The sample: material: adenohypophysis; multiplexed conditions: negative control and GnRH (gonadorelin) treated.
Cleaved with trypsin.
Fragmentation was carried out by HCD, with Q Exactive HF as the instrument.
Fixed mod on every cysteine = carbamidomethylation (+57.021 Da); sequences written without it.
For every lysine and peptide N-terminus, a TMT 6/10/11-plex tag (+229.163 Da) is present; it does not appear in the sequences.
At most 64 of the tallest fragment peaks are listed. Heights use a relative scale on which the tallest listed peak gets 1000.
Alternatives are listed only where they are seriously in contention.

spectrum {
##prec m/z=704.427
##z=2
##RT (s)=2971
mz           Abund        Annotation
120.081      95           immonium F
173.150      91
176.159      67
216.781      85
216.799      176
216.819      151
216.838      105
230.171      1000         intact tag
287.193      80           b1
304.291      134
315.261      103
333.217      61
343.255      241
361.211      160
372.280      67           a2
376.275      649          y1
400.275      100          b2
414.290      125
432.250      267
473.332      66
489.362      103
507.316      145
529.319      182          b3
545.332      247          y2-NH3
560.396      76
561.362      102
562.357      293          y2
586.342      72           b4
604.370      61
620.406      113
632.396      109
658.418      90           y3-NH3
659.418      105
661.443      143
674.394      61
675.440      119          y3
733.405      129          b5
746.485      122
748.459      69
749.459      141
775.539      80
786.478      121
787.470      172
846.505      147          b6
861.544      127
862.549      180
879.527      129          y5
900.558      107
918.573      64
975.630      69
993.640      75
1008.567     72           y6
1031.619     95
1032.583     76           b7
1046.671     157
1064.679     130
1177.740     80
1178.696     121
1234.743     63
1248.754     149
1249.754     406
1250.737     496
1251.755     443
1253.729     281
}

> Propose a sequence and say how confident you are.
1. GLEGFLWK (confidence 0.99)

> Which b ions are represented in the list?
b1, b2, b3, b4, b5, b6 and b7.

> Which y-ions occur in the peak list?
y1, y2, y3, y5 and y6.

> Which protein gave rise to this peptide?
Nidogen-1 (Nid1, P08460), residues 134 to 141 (not unique: other genes encoding it, 1).

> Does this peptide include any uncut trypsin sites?
Missed cleavages: none.